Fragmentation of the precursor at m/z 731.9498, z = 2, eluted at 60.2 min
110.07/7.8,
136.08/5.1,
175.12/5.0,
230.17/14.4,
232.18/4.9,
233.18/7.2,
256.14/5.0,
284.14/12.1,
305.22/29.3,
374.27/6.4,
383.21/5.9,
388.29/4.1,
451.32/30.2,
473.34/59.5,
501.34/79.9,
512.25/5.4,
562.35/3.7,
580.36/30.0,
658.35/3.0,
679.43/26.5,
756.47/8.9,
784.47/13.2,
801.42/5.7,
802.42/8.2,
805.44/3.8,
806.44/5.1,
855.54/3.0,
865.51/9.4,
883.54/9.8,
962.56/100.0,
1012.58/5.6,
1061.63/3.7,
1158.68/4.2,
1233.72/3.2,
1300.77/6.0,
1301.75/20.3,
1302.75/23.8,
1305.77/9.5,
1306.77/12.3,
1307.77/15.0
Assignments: 256.14 -> int(PW-CO) | 284.14 -> int(PW) | 305.22 -> cleaved tag | 374.27 -> a(1) | 383.21 -> int(VPW) | 451.32 -> y(1) | 473.34 -> a(2) | 501.34 -> b(2) | 512.25 -> int(PWVE) | 562.35 -> y(2)-H2O | 580.36 -> y(2) | 679.43 -> y(3) | 756.47 -> a(4) | 784.47 -> b(4) | 855.54 -> a(5) | 865.51 -> y(4) | 883.54 -> b(5) | 962.56 -> y(5) | 1012.58 -> b(6) | 1061.63 -> y(6)
Candidate: [TMTpro]-PVPWVEK[TMTpro] - 99%
Mods: a TMTpro tag on the N-terminus and a TMTpro tag on K7 | Monoisotopic mass: 1461.8841 Da | Explained intensity: 73% | Backbone bonds with an ion: 6 of 6 | Protein match: Replication factor C subunit 4 (RFC4, P35249) | Protein's organism: Homo sapiens

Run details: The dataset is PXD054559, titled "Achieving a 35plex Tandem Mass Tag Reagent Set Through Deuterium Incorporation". Sample source (organism): Homo sapiens. Sample conditions: material: cells. For digestion, trypsin was used. The peptide ions were fragmented by HCD.